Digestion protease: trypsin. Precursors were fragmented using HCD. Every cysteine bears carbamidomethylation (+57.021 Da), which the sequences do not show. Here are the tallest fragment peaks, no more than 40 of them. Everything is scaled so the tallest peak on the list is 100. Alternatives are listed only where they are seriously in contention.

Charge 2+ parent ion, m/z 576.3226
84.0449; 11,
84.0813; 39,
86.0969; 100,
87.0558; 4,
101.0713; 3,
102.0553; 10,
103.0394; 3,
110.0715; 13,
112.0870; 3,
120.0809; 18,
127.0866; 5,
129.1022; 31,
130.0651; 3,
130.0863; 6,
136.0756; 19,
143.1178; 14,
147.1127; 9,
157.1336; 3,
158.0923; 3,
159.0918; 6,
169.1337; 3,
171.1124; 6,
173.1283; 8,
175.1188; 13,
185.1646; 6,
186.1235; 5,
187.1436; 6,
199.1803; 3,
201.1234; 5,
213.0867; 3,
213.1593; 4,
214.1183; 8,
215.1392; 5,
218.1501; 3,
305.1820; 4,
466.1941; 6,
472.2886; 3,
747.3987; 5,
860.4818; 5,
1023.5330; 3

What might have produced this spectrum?
KYLWILCR (confidence 99%)

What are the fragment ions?
84.0813 [imm. K-NH3]; 86.0969 [imm. L/I]; 112.0870 [imm. R-NH3]; 136.0756 [imm. Y]; 158.0923 [y1-NH3]; 159.0918 [imm. W]; 175.1188 [y1]; 747.3987 [y5]; 860.4818 [y6]; 1023.5330 [y7]